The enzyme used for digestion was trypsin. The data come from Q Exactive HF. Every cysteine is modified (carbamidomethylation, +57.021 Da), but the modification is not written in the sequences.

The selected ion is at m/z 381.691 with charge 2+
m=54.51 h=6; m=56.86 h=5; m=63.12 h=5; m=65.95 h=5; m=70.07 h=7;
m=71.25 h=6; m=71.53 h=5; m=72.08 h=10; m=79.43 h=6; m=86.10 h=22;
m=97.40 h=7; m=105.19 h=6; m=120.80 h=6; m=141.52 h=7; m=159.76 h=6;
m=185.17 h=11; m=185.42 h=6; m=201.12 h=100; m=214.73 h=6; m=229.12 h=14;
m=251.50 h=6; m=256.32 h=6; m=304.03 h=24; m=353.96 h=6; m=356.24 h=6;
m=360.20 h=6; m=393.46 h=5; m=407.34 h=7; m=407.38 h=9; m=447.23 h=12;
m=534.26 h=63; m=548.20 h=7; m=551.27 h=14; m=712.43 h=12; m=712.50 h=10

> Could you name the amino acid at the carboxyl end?
R = arginine.

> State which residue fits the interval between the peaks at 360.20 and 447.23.
That is a gap of 87.03, so it matches serine (S) (residue mass 87.03).

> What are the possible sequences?
DLSSNAR
Reliability: strong, 90%
Next best: none

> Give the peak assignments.
86.10 imm. L/I | 201.12 a2 | 229.12 b2 | 360.20 y3 | 447.23 y4 | 534.26 y5

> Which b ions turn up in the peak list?
b2.

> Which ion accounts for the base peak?
Peak m/z 201.12 -> a2: the first 2 residues (DL), charge 1+, minus CO.

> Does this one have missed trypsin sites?
None.

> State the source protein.
Transcriptional coregulator SSA1 (SSA1, J9VZ70), residues 250 to 256 (not unique: other genes encoding it, 1).